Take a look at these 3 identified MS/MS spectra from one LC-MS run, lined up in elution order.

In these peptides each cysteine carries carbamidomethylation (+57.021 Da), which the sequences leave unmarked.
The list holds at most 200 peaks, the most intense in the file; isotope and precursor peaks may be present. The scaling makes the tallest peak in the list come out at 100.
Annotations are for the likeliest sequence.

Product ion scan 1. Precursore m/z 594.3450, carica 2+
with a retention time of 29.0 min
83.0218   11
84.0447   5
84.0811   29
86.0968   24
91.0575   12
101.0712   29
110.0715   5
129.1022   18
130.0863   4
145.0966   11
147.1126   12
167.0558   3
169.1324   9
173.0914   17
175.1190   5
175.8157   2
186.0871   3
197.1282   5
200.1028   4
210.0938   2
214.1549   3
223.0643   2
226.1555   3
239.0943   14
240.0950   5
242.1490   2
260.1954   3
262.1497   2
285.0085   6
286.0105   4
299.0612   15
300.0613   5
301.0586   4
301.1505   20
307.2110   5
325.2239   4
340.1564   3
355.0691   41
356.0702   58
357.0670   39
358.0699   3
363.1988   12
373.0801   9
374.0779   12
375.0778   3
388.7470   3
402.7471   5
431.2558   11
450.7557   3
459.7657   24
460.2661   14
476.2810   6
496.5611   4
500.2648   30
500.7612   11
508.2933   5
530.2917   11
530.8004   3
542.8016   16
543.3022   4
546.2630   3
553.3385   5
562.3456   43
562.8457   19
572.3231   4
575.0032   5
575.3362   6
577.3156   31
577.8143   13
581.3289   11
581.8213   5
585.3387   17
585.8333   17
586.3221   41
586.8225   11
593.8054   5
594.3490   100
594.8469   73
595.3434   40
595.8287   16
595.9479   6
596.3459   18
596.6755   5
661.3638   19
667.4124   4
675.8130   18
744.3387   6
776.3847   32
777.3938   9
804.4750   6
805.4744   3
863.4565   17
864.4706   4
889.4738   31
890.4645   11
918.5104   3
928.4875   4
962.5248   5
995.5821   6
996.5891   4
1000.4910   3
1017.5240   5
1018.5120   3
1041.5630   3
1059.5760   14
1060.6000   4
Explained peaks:
147.1126: y1 +K
260.1954: y2 +I
863.4565: y9
962.5248: y10 +V
1059.5760: y11 +P
530.2917: y11^2+
226.1555: b2 +KP
325.2239: b3 +V
928.4875: b10
1041.5630: b11 +I
129.1022: y1-H2O
130.0863: y1-NH3
995.5821: y11-CH4SO
307.2110: b3-H2O
262.1497: b6-NH3^2+
585.3387: p-H2O^2+
585.8333: p-NH3^2+
84.0811: immonium K-NH3
86.0968: immonium L/I
996.5891: y11-CH4SO 13C
Peptide call: KPVSGAAM[Oxidation]GLIK (0.90)
Formula: C52H94N14O15S
Precursor error: +0.9 ppm
Cleavages seen: 5 of 11
Organism: Synechocystis sp.

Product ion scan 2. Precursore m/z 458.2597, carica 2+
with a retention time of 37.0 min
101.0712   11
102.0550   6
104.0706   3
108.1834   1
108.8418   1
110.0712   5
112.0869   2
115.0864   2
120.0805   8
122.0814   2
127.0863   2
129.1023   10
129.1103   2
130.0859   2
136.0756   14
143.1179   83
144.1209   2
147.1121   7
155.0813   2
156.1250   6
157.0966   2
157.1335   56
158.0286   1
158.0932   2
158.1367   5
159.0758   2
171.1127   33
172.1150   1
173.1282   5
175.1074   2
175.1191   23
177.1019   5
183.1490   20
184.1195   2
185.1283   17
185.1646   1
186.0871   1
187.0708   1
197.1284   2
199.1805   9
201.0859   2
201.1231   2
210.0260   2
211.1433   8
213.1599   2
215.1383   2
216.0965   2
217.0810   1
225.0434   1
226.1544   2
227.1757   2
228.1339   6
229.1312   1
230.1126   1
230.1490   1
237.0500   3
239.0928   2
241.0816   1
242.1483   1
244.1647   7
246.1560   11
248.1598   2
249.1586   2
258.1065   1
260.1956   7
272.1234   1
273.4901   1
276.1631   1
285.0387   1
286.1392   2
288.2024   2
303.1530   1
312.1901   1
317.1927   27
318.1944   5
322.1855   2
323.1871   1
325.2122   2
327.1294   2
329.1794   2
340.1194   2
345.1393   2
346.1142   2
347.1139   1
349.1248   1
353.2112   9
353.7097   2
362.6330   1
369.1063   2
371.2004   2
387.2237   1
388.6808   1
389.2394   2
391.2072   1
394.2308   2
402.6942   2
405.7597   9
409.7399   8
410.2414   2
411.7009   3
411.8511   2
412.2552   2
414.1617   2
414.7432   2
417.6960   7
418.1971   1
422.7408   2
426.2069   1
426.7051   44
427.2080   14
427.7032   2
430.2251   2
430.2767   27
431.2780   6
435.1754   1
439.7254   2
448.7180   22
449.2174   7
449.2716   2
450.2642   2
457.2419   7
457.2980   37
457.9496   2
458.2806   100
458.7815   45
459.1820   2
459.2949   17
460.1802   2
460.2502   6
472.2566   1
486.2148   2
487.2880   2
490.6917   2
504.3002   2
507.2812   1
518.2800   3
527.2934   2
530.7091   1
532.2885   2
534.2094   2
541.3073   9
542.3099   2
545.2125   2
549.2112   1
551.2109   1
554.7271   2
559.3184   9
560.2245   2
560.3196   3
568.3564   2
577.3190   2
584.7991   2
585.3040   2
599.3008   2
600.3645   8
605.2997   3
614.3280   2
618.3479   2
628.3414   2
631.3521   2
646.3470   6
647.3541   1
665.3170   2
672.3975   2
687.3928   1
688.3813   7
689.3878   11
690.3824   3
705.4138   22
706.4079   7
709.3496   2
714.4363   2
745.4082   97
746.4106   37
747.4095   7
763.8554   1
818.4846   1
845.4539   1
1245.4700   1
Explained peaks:
147.1121: y1 +K
260.1956: y2 +L
389.2394: y3 +E
518.2800: y4 +E
688.3813: y6 +GL
745.4082: y7 +G
422.7408: y8^2+ +V
171.1127: b2 +AV
228.1339: b3 +G
129.1023: y1-H2O
130.0859: y1-NH3
143.1179: a2
102.0550: immonium E
144.1209: a2 13C
172.1150: b2 13C
746.4106: y7 13C
747.4095: y7 13C2
Peptide call: AVGGLEELK (0.98)
Formula: C40H70N10O14
Precursor error: -2.7 ppm
Cleavages seen: 7 of 8
Organism: Synechocystis sp.

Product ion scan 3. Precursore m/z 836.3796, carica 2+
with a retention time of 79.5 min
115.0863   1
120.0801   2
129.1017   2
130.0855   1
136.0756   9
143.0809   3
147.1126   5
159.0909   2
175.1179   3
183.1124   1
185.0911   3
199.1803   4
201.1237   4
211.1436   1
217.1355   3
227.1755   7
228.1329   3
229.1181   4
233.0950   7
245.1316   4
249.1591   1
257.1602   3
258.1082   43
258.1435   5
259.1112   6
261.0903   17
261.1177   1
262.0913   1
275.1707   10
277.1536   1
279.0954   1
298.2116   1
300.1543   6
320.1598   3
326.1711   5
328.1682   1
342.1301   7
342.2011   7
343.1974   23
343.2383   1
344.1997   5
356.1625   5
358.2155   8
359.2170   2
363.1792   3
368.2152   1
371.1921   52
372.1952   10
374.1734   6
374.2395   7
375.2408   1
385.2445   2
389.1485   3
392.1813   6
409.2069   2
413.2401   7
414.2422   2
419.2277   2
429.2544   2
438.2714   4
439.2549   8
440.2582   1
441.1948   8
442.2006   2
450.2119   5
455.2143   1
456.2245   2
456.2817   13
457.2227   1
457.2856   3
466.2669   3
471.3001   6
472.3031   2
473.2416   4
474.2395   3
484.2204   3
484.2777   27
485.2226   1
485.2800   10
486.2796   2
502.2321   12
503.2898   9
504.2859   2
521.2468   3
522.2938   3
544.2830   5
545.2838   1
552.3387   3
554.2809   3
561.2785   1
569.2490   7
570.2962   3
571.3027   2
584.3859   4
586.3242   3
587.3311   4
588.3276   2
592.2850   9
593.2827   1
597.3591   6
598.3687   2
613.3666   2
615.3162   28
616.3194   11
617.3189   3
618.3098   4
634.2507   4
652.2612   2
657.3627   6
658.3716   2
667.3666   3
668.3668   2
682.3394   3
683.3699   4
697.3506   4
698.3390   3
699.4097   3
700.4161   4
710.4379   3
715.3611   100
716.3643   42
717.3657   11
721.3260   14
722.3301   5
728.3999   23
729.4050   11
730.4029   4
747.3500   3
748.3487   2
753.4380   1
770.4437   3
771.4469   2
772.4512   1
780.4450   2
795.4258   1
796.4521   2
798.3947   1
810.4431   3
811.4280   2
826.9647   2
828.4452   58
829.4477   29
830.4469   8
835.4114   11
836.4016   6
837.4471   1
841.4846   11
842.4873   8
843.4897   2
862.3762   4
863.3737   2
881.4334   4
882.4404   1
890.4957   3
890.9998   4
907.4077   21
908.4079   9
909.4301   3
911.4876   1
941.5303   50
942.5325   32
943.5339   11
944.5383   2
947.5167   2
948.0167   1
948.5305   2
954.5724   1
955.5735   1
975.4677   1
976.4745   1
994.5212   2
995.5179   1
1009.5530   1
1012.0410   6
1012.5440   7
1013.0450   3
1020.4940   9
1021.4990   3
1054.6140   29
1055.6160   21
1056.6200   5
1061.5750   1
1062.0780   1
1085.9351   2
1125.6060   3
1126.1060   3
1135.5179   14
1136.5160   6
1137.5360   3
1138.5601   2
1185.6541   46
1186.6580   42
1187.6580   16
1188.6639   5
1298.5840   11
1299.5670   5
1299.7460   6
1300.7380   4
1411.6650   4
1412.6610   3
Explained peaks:
175.1179: y1 +R
363.1792: y3 +GM
450.2119: y4 +S
521.2468: y5 +A
592.2850: y6 +A
721.3260: y7 +E
907.4077: y8 +W
1020.4940: y9 +L
1135.5179: y10 +D
1298.5840: y11 +Y
1411.6650: y12 +I
261.0903: b2 +EM
374.1734: b3 +I
652.2612: b5 +YD
502.2321: y9-NH3^2+
356.1625: b3-H2O
634.2507: b5-H2O
233.0950: a2
136.0756: immonium Y
159.0909: immonium W
262.0913: b2 13C
593.2827: y6 13C
722.3301: y7 13C
908.4079: y8 13C
1021.4990: y9 13C
1136.5160: y10 13C
1412.6610: y12 13C
Peptide call: EMIYDLWEAASGMR (0.99)
Formula: C73H110N18O23S2
Precursor error: +0.8 ppm
Cleavages seen: 11 of 13
Organism: Synechocystis sp.
Apparently also in the isolation window: AADLIMILLPDEVQK (2+, m/z 834.97): b2 143.0809, y1 147.1126, b3 258.1082, y2 275.1707, b4 371.1921, y3 374.2395, b5 484.2777, b6 615.3162, y5 618.3098, y6 715.3611, b7 728.3999, y7 828.4452, b8 841.4846, y8 941.5303, b9 954.5724, y9 1054.6140, y10 1185.6541

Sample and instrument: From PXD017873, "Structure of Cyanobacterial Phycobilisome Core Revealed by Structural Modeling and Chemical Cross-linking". Sample species: Synechocystis sp. PCC 6803 substr. GT-S. Experimental condition: treatment: BS3 chemical cross-linking. Proteins were digested with trypsin. Acquisition was done on Q Exactive HF.